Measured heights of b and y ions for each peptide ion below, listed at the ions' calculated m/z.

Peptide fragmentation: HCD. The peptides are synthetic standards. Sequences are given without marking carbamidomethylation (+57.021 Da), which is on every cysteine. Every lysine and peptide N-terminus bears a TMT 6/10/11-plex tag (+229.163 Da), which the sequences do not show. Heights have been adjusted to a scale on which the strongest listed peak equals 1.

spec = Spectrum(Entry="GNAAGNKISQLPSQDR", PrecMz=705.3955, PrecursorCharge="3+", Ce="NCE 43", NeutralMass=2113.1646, ions=[(175.119, 1.00, "y(1)"), (287.192, 0.32, "b(1)"), (290.146, 0.09, "y(2)"), (401.235, 0.59, "b(2)"), (418.204, 0.07, "y(3)"), (472.272, 0.53, "b(3)"), (505.237, 0.06, "y(4)"), (536.319, 0.23, "b(7)^2+"), (543.309, 0.32, "b(4)"), (592.861, 0.06, "b(8)^2+"), (600.330, 0.20, "b(5)"), (602.289, 0.29, "y(5)"), (636.377, 0.05, "b(9)^2+"), (700.407, 0.05, "b(10)^2+"), (700.907, 0.02, "y(10)^2+"), (714.373, 0.30, "b(6)"), (715.373, 0.24, "y(6)"), (843.432, 0.04, "y(7)"), (914.497, 0.07, "y(15)^2+"), (930.464, 0.11, "y(8)"), (1043.548, 0.05, "y(9)"), (1071.631, 0.02, "b(7)")])

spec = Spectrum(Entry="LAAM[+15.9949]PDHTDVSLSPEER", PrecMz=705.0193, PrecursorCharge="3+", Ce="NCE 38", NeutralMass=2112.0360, ions=[(175.119, 0.59, "y(1)"), (304.162, 0.62, "y(2)"), (343.254, 0.31, "b(1)"), (414.291, 0.39, "b(2)"), (485.328, 1.00, "b(3)"), (491.255, 0.24, "b(7)^2+"), (530.257, 0.40, "y(4)"), (541.779, 0.08, "b(8)^2+"), (599.292, 0.44, "b(9)^2+"), (617.289, 0.44, "y(5)"), (632.364, 0.53, "b(4)"), (635.307, 0.14, "y(11)^2+"), (648.826, 0.06, "b(10)^2+"), (692.342, 0.06, "b(11)^2+"), (730.373, 0.32, "y(6)"), (741.347, 0.06, "y(13)^2+"), (817.405, 0.96, "y(7)"), (844.444, 0.29, "b(6)"), (916.473, 0.84, "y(8)"), (969.969, 0.02, "b(16)^2+"), (981.503, 0.02, "b(7)"), (1031.500, 0.79, "y(9)"), (1132.548, 0.77, "y(10)"), (1269.607, 0.14, "y(11)"), (1384.634, 0.05, "y(12)"), (1481.687, 0.07, "y(13)")])

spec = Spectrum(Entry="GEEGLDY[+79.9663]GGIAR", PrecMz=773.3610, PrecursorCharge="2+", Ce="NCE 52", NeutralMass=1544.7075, ions=[(175.119, 1.00, "y(1)"), (246.156, 0.26, "y(2)"), (287.192, 0.35, "b(1)"), (359.240, 0.06, "y(3)"), (416.234, 0.36, "b(2)"), (473.283, 0.08, "y(5)"), (545.277, 0.28, "b(3)"), (602.298, 0.41, "b(4)"), (715.382, 0.09, "b(5)"), (716.313, 0.05, "y(6)"), (830.409, 0.35, "b(6)"), (1001.445, 0.01, "y(9)"), (1130.460, 0.01, "b(8)")])

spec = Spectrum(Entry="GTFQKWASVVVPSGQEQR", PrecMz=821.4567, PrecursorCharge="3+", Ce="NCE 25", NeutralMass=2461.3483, ions=[(175.119, 0.09, "y(1)"), (287.192, 0.02, "b(1)"), (303.178, 0.28, "y(2)"), (388.239, 0.03, "b(2)"), (401.196, 0.09, "y(7)^2+"), (450.730, 0.02, "y(8)^2+"), (510.816, 0.19, "b(5)^2+"), (535.308, 0.01, "b(3)"), (603.855, 0.24, "b(6)^2+"), (617.300, 0.02, "y(5)"), (639.374, 0.39, "b(7)^2+"), (663.366, 0.04, "b(4)"), (682.890, 0.34, "b(8)^2+"), (704.332, 0.03, "y(6)"), (732.424, 0.56, "b(9)^2+"), (781.958, 0.87, "b(10)^2+"), (801.385, 0.80, "y(7)"), (831.493, 1.00, "b(11)^2+"), (900.453, 0.21, "y(8)"), (923.535, 0.02, "b(13)^2+"), (964.531, 0.02, "y(15)^2+"), (999.522, 0.19, "y(9)"), (1016.075, 0.02, "b(15)^2+"), (1038.065, 0.02, "y(16)^2+"), (1080.596, 0.10, "b(16)^2+"), (1098.590, 0.05, "y(10)"), (1144.626, 0.02, "b(17)^2+"), (1185.622, 0.09, "y(11)"), (1256.659, 0.04, "y(12)"), (1442.739, 0.01, "y(13)")])

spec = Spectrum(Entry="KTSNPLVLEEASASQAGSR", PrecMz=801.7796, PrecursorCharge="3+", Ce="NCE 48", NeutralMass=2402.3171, ions=[(175.119, 0.16, "y(1)"), (262.151, 0.02, "y(2)"), (294.218, 0.04, "b(1)^2+"), (319.172, 0.04, "y(3)"), (344.742, 0.07, "b(2)^2+"), (388.258, 0.23, "b(3)^2+"), (390.210, 0.05, "y(4)"), (445.279, 1.00, "b(4)^2+"), (493.805, 0.37, "b(5)^2+"), (518.268, 0.02, "y(5)"), (550.347, 0.17, "b(6)^2+"), (587.428, 0.09, "b(1)"), (599.882, 0.04, "b(7)^2+"), (605.300, 0.05, "y(6)"), (676.337, 0.03, "y(7)"), (688.476, 0.02, "b(2)"), (763.369, 0.06, "y(8)"), (775.508, 0.03, "b(3)"), (834.406, 0.07, "y(9)"), (889.551, 0.19, "b(4)"), (963.449, 0.04, "y(10)"), (986.604, 0.01, "b(5)"), (1092.492, 0.03, "y(11)"), (1099.688, 0.01, "b(6)"), (1205.576, 0.03, "y(12)"), (1304.644, 0.01, "y(13)")])

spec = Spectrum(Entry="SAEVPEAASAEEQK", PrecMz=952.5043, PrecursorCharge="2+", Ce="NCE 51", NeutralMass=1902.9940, ions=[(317.202, 0.84, "b(1)"), (376.276, 0.12, "y(1)"), (388.239, 0.77, "b(2)"), (504.334, 0.05, "y(2)"), (517.282, 1.00, "b(3)"), (616.350, 0.15, "b(4)"), (633.377, 0.02, "y(3)"), (842.446, 0.03, "b(6)")])